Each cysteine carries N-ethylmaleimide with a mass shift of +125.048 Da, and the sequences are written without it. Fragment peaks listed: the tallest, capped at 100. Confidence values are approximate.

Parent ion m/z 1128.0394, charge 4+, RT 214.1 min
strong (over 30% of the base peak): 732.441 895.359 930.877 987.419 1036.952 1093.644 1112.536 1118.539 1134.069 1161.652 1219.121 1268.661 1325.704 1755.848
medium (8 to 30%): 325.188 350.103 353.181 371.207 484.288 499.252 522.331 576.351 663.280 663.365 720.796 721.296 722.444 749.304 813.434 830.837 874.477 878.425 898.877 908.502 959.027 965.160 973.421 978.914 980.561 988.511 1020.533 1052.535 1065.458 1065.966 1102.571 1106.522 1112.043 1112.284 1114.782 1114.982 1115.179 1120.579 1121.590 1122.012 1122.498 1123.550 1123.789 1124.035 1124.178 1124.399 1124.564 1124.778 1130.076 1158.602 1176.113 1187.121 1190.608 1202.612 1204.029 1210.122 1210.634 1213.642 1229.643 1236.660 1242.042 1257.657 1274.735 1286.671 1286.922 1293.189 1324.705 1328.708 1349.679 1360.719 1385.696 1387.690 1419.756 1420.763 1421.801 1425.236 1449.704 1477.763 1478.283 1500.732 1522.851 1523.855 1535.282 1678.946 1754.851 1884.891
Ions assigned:
- y3 +SHK, 371.207
- y4 +I, 484.288
- y11^2, 663.365
- y17^2, 988.511
- y18^2 +Q, 1052.535
- y19^2 +Y, 1134.069
- y20^2 +L, 1190.608
- y21^2 +G, 1219.121
- y22^2 +V, 1268.661
- y24^2 +AL, 1360.719
- y25^2 +E, 1425.236
- y27^2 +GY, 1535.282
- b3 +M(+15.99)SD, 350.103
- b11^2, 663.280
- b12^2 +D, 720.796
- b13^2 +G, 749.304
- b14^2 +Y, 830.837
- b15^2 +E, 895.359
- b16^2 +A, 930.877
- b17^2 +L, 987.419
- b18^2 +V, 1036.952
- b19^2 +G, 1065.458
- b20^2 +L, 1122.012
- y18-64^2, 1020.533
- y21-64^2, 1187.121
- y21-18^2, 1210.122
- y22-64^2, 1236.660
- b17-17^2, 978.914
- prec-64^4, 1112.043
- prec-17^4, 1123.789
- b12^2+i, 721.296
- b19^2+i, 1065.966
- prec-64^4+i, 1112.284
- prec-64^4+2i, 1112.536
- prec-17^4+i, 1124.035
- y21-18^2+i, 1210.634
What it could be:
1. M(+15.99)SDPNNRHELDDGYEALVGLYQAFM(+15.99)LGDRPFLNVDISHK: high
Chemical formula: C197H298N54O64S2 | Precursor error: +2.7 ppm | Bonds covered: 16 of 38 | Observed mass: 4508.128 Da

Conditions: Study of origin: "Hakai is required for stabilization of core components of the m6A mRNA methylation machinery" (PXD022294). Sample source (organism): Drosophila melanogaster. Sample conditions: strain: S2R+; material: cells; genotype: control knockdown (lacZ dsRNA). Digestion of the proteins employed trypsin. Which instrument and fragmentation? Q Exactive Plus and HCD.